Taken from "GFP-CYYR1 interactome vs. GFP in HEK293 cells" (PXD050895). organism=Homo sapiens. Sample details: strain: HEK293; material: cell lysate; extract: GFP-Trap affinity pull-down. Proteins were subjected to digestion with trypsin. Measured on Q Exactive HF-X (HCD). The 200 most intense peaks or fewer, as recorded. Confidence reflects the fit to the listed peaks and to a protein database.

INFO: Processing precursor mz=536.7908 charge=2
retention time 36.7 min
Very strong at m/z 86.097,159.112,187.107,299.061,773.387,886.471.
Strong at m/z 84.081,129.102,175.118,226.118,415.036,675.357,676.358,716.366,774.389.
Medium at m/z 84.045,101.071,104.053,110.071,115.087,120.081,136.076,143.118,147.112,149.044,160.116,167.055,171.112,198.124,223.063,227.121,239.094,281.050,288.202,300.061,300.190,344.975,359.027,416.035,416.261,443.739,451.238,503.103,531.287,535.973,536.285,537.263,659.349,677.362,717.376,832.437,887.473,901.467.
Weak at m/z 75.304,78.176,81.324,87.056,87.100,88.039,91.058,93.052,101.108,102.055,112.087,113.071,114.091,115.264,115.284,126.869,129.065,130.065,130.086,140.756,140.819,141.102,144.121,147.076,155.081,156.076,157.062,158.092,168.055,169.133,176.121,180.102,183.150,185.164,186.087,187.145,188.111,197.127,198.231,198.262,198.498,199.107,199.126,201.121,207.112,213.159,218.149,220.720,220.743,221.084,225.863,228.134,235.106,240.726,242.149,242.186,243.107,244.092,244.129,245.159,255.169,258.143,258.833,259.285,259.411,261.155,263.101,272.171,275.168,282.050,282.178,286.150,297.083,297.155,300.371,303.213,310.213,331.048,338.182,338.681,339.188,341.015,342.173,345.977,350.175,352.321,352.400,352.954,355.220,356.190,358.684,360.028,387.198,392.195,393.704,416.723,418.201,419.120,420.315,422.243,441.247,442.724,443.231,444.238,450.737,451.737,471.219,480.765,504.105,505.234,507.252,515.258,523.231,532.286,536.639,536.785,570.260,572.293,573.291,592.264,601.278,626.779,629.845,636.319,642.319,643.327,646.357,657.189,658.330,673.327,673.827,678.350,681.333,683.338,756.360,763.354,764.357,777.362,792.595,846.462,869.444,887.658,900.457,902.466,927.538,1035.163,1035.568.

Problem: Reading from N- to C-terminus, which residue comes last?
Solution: R, that is, arginine.

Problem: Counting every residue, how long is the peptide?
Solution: It has 10 residues.

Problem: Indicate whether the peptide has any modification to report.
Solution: None to report.

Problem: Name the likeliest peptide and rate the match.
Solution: SVLGGQDQLR - confident

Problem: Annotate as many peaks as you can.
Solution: [(84.045, "imm Q-NH3"), (86.097, "imm L/I"), (87.100, "imm L/I isotope"), (88.039, "imm D"), (101.071, "imm Q"), (112.087, "imm R-NH3"), (143.118, "internal LG-CO"), (144.121, "internal LG-CO isotope"), (158.092, "y(1)-NH3+"), (159.112, "a(2)+"), (160.116, "a(2)+ isotope"), (171.112, "internal LG"), (175.118, "y(1)+"), (176.121, "y(1)+ isotope"), (185.164, "internal VL-CO"), (186.087, "internal GQ"), (187.107, "b(2)+"), (188.111, "b(2)+ isotope"), (213.159, "internal VL"), (228.134, "internal LGG"), (242.149, "internal QL"), (243.107, "internal GGQ"), (244.092, "internal QD"), (282.178, "b(3)-H2O+"), (288.202, "y(2)+"), (300.190, "b(3)+"), (350.175, "y(6)-NH3++"), (356.190, "internal LGGQ"), (358.684, "y(6)++"), (387.198, "y(7)++"), (416.261, "y(3)+"), (443.739, "y(8)++"), (444.238, "y(8)++ isotope"), (531.287, "y(4)+"), (532.286, "y(4)+ isotope"), (642.319, "y(5)-NH3+"), (643.327, "y(5)-NH3+ isotope"), (659.349, "y(5)+"), (716.366, "y(6)+"), (717.376, "y(6)+ isotope"), (756.360, "y(7)-NH3+"), (773.387, "y(7)+"), (774.389, "y(7)+ isotope"), (869.444, "y(8)-NH3+"), (886.471, "y(8)+"), (887.473, "y(8)+ isotope")]

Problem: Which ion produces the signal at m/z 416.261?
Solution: Ion y(3)+ is the peak at m/z 416.261: the last 3 residues (QLR), charge 1+.